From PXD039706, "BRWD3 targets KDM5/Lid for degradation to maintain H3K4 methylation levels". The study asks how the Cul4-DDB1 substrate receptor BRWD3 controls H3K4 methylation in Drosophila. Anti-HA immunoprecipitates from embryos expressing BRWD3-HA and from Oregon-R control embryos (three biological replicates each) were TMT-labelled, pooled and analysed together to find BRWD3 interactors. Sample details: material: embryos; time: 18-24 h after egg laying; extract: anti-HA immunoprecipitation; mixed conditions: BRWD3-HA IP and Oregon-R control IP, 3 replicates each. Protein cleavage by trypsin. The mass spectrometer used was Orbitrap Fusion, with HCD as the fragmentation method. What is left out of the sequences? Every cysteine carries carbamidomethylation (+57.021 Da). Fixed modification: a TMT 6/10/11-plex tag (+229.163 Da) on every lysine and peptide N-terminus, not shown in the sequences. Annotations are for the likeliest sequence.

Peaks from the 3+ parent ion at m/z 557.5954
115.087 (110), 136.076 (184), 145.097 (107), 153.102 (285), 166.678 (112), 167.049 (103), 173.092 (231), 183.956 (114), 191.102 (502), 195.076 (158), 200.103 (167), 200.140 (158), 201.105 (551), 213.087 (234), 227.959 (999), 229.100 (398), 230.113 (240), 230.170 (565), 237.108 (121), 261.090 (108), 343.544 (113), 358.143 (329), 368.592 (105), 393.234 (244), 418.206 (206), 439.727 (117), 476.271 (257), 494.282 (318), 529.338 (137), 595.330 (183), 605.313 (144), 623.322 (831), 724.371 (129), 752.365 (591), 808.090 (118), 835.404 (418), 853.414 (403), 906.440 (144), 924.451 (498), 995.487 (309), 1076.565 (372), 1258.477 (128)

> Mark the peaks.
immonium Y 136.076
y2-H2O 173.092
y2 191.102
internal AQ 200.103
internal PM-CO 201.105
internal PM 229.100
whole tag 230.170
internal ME 261.090
internal PME 358.143
b1 393.234
b2-H2O 476.271
b2 494.282
a3 595.330
b3-H2O 605.313
b3 623.322
a4 724.371
b4 752.365
b5-H2O 835.404
b5 853.414
b6-H2O 906.440
b6 924.451
b7 995.487

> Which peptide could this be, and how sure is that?
YTEETAAQPMETA (0.99)

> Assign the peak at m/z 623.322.
m/z 623.322 = b3; the first 3 residues (YTE), charge 1+.

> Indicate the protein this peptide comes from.
GEO07453p1 (RpL26, Q9VVU2), residues 137 to 149.

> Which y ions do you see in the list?
y2.